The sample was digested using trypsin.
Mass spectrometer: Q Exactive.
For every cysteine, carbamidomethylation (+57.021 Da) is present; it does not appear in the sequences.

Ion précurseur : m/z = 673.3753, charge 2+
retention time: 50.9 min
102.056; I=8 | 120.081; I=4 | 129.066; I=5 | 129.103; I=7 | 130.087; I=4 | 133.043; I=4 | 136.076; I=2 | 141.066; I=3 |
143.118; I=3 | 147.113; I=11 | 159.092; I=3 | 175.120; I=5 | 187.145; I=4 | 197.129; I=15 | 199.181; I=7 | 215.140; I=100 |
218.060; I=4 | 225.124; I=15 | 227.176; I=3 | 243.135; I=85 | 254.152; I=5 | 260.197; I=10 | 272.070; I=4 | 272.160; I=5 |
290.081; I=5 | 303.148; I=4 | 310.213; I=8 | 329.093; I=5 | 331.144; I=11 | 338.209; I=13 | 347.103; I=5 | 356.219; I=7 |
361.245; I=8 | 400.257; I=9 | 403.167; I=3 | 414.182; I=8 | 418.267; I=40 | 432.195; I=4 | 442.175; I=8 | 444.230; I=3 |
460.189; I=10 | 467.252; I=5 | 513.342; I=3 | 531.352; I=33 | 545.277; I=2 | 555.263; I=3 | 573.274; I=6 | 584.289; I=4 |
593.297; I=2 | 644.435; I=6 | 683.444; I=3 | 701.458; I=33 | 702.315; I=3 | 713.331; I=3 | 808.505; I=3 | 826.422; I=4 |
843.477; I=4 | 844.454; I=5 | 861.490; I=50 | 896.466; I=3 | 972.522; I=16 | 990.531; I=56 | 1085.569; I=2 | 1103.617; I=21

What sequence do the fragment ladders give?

At charge 2+, a precursor m/z of 673.3753 gives a neutral mass of 1344.736 Da.

The y ladder begins at 19.018 (water plus a proton) and is read from the C-terminus:
y1 147.113: +128.095 = K
y2 260.197: +113.084 = L/I
y3 361.245: +101.048 = T
y4 418.267: +57.022 = G
y5 531.352: +113.085 = L/I
y6 644.435: +113.083 = L/I
y7 701.458: +57.023 = G
y8 861.490: +160.032 = C(+57.02)
y9 990.531: +129.041 = E
y10 1103.617: +113.086 = L/I
Intact peptide (MH+) less the final y ion: 242.13 = perhaps E + L/I, or K + N (order unknown)

b-ion series, N-terminus onward, starting at 1.007 (a proton):
b2 243.135: +242.128 = perhaps E + L/I, or K + N (order unknown)
b3 356.219: +113.084 = L/I
b ion 702.315: +346.096 = perhaps C(+57.02) + W (order unknown)

Together the steps give [242.128 Da]LECGLLGTLK, with each open stretch written as its mass. L stands for leucine or isoleucine, which have the same mass.

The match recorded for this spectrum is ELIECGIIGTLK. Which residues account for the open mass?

The gap of 242.128 is EL, calculated 242.127.
Its calculated mass is 1344.732 Da, and the precursor gives 1344.736.

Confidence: 99%
Fragment ions:
147.113  y1
260.197  y2
361.245  y3
418.267  y4
531.352  y5
644.435  y6
701.458  y7
861.490  y8
990.531  y9
1103.617  y10
243.135  b2
356.219  b3
702.315  b6
129.103  y1-18
130.087  y1-17
400.257  y4-18
513.342  y5-18
683.444  y7-18
843.477  y8-18
844.454  y8-17
972.522  y9-18
225.124  b2-18
338.209  b3-18
467.252  b4-18
102.056  a1
215.140  a2
199.181  int. LI-28
218.060  int. CG
227.176  int. LI
254.152  int. IGT-18
272.070  int. EC-18
272.160  int. IGT
290.081  int. EC
329.093  int. ECG-18
331.144  int. CGI
347.103  int. ECG
403.167  int. IEC
444.230  int. CGII
460.189  int. IECG
133.043  immonium C(cam)